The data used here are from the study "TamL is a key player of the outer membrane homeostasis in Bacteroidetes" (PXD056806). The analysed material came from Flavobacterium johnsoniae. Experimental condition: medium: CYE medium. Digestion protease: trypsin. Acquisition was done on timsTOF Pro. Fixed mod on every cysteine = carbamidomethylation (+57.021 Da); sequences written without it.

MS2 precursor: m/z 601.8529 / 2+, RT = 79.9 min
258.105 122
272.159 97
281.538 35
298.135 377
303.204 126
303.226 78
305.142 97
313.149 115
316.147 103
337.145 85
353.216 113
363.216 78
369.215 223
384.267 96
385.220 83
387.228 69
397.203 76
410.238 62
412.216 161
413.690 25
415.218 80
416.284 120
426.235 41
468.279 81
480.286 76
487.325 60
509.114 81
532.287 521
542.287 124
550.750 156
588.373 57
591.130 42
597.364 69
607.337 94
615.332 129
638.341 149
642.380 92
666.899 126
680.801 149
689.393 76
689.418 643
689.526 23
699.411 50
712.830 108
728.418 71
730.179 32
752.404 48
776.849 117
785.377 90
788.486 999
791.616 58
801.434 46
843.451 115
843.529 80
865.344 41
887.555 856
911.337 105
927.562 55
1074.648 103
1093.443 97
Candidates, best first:
1. ESVVVTTALGVK (confident, 99%)
Molecular formula: C53H95N13O18; Backbone bonds with an ion: 7 of 11; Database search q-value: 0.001; Protein match: SusC-like TonB-dependent receptor (Fjoh_0403, A5FMY7); Location: 102-113; Organism: Flavobacterium johnsoniae; Peptide ends: one end was not made by the enzyme; Residues whose order the peaks leave open: E1-V3, G10-K12
Fragment annotation:
258.105 122 unassigned
272.159 97 unassigned
281.538 35 unassigned
298.135 377 b3-H2O
303.204 126 y3
303.226 78 unassigned
305.142 97 unassigned
313.149 115 unassigned
316.147 103 b3
337.145 85 unassigned
353.216 113 unassigned
363.216 78 unassigned
369.215 223 unassigned
384.267 96 unassigned
385.220 83 unassigned
387.228 69 unassigned
397.203 76 b4-H2O
410.238 62 unassigned
412.216 161 unassigned
413.690 25 unassigned
415.218 80 b4
416.284 120 y4
426.235 41 unassigned
468.279 81 unassigned
480.286 76 unassigned
487.325 60 y5
509.114 81 unassigned
532.287 521 unassigned
542.287 124 unassigned
550.750 156 unassigned
588.373 57 y6
591.130 42 unassigned
597.364 69 unassigned
607.337 94 unassigned
615.332 129 b6
638.341 149 unassigned
642.380 92 unassigned
666.899 126 unassigned
680.801 149 unassigned
689.393 76 unassigned
689.418 643 y7
689.526 23 unassigned
699.411 50 unassigned
712.830 108 unassigned
728.418 71 unassigned
730.179 32 unassigned
752.404 48 unassigned
776.849 117 unassigned
785.377 90 unassigned
788.486 999 y8
791.616 58 unassigned
801.434 46 unassigned
843.451 115 unassigned
843.529 80 unassigned
865.344 41 unassigned
887.555 856 y9
911.337 105 unassigned
927.562 55 unassigned
1074.648 103 unassigned
1093.443 97 unassigned